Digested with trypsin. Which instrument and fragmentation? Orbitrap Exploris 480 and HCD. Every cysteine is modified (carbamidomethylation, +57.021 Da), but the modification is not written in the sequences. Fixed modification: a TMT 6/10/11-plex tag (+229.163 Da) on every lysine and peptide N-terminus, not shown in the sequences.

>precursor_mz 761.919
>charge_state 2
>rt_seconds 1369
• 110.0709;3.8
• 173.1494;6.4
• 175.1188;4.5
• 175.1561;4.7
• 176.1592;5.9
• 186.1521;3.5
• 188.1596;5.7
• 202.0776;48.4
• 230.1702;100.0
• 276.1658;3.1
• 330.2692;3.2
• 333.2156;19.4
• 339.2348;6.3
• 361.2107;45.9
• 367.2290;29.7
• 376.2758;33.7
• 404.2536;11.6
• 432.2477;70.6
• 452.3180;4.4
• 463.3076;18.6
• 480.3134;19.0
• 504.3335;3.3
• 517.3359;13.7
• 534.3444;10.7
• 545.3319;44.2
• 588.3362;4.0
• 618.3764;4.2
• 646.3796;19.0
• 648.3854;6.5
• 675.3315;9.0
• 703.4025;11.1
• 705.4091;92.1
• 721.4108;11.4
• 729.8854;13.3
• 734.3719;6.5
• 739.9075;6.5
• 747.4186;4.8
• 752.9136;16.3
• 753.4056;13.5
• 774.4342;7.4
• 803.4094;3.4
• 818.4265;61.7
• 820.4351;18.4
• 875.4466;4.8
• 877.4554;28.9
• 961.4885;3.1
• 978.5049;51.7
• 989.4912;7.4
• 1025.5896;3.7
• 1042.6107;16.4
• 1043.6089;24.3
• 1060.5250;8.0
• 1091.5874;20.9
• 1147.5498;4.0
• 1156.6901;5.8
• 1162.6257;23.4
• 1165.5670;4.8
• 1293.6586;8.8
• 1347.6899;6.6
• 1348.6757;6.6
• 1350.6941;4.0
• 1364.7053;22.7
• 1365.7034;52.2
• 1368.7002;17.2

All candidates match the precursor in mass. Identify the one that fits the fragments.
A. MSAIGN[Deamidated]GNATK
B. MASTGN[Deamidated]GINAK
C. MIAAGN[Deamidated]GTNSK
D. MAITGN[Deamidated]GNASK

D, i.e. MAITGN[Deamidated]GNASK.

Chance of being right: 99%
Assignments:
230.1702 whole tag
333.2156 a1
361.2107 b1
376.2758 y1
404.2536 a2
432.2477 b2
463.3076 y2
517.3359 a3
534.3444 y3
545.3319 b3
646.3796 b4
648.3854 y4
703.4025 b5
705.4091 y5
752.9136 precursor-H2O²⁺
753.4056 precursor-NH3²⁺
803.4094 y6-NH3
818.4265 b6
820.4351 y6
875.4466 b7
877.4554 y7
978.5049 y8
989.4912 b8
1060.5250 b9
1091.5874 y9
1162.6257 y10